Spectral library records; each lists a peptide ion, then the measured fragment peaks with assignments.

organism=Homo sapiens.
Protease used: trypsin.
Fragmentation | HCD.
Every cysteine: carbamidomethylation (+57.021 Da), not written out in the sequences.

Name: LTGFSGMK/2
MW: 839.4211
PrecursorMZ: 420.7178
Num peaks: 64
104.053 4 M immonium
110.072 6
120.081 28 F immonium
125.108 8
129.102 11 y1-H2O
130.086 7 y1-NH3
136.076 12
142.123 28
147.113 15 y1
152.107 14
156.077 2
159.077 2 TG internal
169.134 10
175.119 11
176.107 2
177.102 5 GF-CO internal
185.165 3
187.144 54 a2
197.129 4 b2-H2O
199.181 2
205.097 4 GF internal
215.139 23 b2
221.129 2
233.165 4
243.113 2
254.150 3 b3-H2O
278.153 10 y2
283.144 3
288.203 4
292.129 3 GFS internal
330.144 2
331.140 5
335.175 17 y3
349.152 3 GFSG internal
359.239 2
364.174 2 y7(2+)
385.256 3
386.184 2
387.168 3
387.271 2
404.193 13 y4-H2O
411.715 2 precursor-H2O(2+)
412.262 2
417.245 7
432.189 2
442.171 3
450.198 2
452.197 2
480.190 3
505.241 4
530.331 3
563.224 2
564.315 7
569.275 11 y5
581.236 2
585.410 2
591.259 2
608.284 2 y6-H2O
626.297 100 y6
677.403 2
683.319 2
709.333 8 y7-H2O
727.344 89 y7
737.329 14
Probability correct: 99%